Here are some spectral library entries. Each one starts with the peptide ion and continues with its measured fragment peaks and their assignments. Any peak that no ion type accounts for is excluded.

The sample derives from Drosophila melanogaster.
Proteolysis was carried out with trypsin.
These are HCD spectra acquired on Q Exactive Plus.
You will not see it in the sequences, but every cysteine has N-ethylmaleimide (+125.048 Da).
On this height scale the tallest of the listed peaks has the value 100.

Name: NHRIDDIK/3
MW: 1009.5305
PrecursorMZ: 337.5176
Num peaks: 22
74.0608 4 y1^2+
84.0815 61 immonium K-NH3
86.0971 100 immonium L/I
87.0560 21 a1
88.0399 7 immonium D
110.0717 14 immonium H
112.0872 4 immonium R-NH3
129.1025 66 y1-H2O
130.0865 32 y1-NH3
147.1129 62 y1
235.0824 7 b2-NH3
242.1862 7 y2-H2O
252.1089 5 b2
260.1970 48 y2
299.5038 5 y7^3+
310.1511 10 b5-NH3^2+
318.6643 8 b5^2+
331.8423 11 precursor-NH3^3+
367.6647 23 b6-NH3^2+
376.1780 51 b6^2+
448.7515 7 y7^2+
500.2469 7 RIDD internal
Estimated confidence: very strong, 98%

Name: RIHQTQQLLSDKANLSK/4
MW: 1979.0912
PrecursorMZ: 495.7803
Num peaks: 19
147.1129 47 y1
234.1453 31 y2
268.1588 48 b4^2+
318.6824 20 b5^2+
382.7124 37 b6^2+
407.2516 64 b3
437.7388 38 b7-H2O^2+
438.2299 24 b7-NH3^2+
446.7411 100 b7^2+
488.2789 27 y9^2+
491.2784 49 precursor-H2O^4+
491.5262 74 precursor-NH3^4+
491.7767 53 precursor-NH3^4+ M+1
503.2840 63 b8^2+
532.3096 40 y5
600.3351 21 y11-NH3^2+
664.3675 22 y12-NH3^2+
862.4620 42 y8
975.5471 21 y9
Estimated confidence: very strong, 99%

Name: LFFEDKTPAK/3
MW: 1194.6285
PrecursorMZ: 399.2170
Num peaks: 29
84.0451 3 immonium E-H2O
84.0814 15 immonium K-NH3
86.0971 100 immonium L/I
102.0553 2 immonium E
120.0811 89 immonium F
129.1024 21 y1-H2O
130.0865 9 y1-NH3
147.1129 16 y1
201.1234 6 y2-NH3
218.1501 3 y2
233.1649 30 a2
244.1291 2 DK internal
249.1234 10 FE-CO internal
261.1597 5 b2
267.1492 20 FF-CO internal
277.1183 5 FE internal
295.1443 6 FF internal
315.2028 13 y3
385.7057 5 y7-H2O^2+
394.7113 3 y7^2+
416.2490 5 y4
459.2404 2 y8-H2O^2+
468.2457 23 y8^2+
541.7797 17 y9^2+
544.3458 3 y5
659.3727 12 y6
770.4069 3 y7-H2O
788.4143 17 y7
935.4818 2 y8
Estimated confidence: very strong, 99%

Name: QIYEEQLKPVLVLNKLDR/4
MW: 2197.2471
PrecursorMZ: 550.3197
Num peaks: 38
169.1338 25 PV-CO internal
175.1190 37 y1
197.1287 82 PV internal
214.1552 47 a2
224.1392 9 b2-H2O
228.1340 9 LN internal
242.1501 10 b2
265.1183 24 YE-CO internal
266.1660 13 y4^2+
290.1462 10 y2
293.1134 28 YE internal
310.2127 21 PVL internal
323.1875 12 y5^2+
379.7294 26 y6^2+
403.2299 38 y3
438.3077 15 LKPV internal
485.8065 17 y8^2+
490.0339 13 y16^4+
531.3254 21 y4
545.8164 100 precursor-H2O^4+
546.0670 85 precursor-NH3^4+
555.6718 23 y14^3+
583.8667 71 y10^2+
598.6880 46 y15^3+
605.8288 16 b10-H2O^2+
645.3682 58 y5
647.9171 19 y11^2+
653.0426 74 y16^3+
662.3696 16 b11-H2O^2+
663.2994 9 b5
704.4565 9 y12^2+
741.4266 9 y6-NH3
758.4520 51 y6
773.3467 25 b6-H2O
857.5236 30 y7
886.4293 22 b7-H2O
970.6038 9 y8
1166.7256 13 y10
Estimated confidence: very strong, 99%

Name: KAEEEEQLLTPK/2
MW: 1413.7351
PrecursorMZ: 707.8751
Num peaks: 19
101.0713 7 immonium Q
102.0554 6 immonium E
129.1024 73 y1-H2O
147.1129 19 y1
182.1284 5 b2-H2O
200.1392 11 b2
226.1551 16 y2-H2O
244.1656 100 y2
301.1874 5 a3
329.1823 5 b3
345.2129 22 y3
698.8708 34 precursor-H2O^2+
828.4860 13 y7
957.4505 11 b8
1070.5339 15 b9
1086.5695 9 y9
1171.5867 33 b10
1215.6146 19 y10
1286.6461 26 y11
Estimated confidence: very strong, 99%